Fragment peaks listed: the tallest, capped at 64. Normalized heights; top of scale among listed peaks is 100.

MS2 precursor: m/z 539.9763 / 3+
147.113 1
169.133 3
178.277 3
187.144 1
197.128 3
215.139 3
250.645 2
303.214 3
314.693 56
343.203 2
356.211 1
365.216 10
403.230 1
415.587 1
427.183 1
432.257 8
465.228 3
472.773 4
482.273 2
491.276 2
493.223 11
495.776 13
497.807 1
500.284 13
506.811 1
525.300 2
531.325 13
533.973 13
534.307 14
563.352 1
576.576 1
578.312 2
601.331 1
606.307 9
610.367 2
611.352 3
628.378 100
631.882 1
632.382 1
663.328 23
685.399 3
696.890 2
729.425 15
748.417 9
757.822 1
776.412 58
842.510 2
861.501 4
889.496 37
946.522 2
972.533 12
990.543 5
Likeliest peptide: [Gln->pyro-Glu]-QLMHLGLLTPVERK - 99%
Share of listed intensity explained: 91%; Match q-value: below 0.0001; Protein match: DENN domain-containing protein 4C (DENND4C, Q5VZ89); Residues: 288-301
Ions assigned: 628.378: y5, 776.412: b7, 314.693: y5 2+, 889.496: b8, 663.328: b6, 729.425: y6, 534.307: parent-H2O 3+ 13C, 531.325: y4, 533.973: parent-H2O 3+, 495.776: b9 2+, 972.533: b9-H2O, 493.223: b4, 365.216: y6 2+, 748.417: a7, 606.307: b5, 432.257: y3, 990.543: b9, 861.501: a8, 465.228: a4, 303.214: y2, 215.139: internal LT, 611.352: y5-NH3, 197.128: a2, 578.312: a5, 842.510: y7, 482.273: internal PVER, 610.367: y5-H2O, 506.811: y9 2+, 632.382: y11 2+ 13C, 147.113: y1, 356.211: y6-H2O 2+, 497.807: y9-H2O 2+, 631.882: y11 2+, 187.144: internal LT-CO, 563.352: y10 2+

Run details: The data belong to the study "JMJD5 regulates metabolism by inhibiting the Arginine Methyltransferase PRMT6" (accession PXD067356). Species in the dataset: Homo sapiens and Mus musculus. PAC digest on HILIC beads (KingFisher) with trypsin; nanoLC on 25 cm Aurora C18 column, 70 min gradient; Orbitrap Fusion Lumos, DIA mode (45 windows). Sample conditions: genotype: JMJD5 catalytically dead mutant. The peptides result from digestion with trypsin. The instrument in this experiment was Orbitrap Fusion Lumos; ions were fragmented by HCD.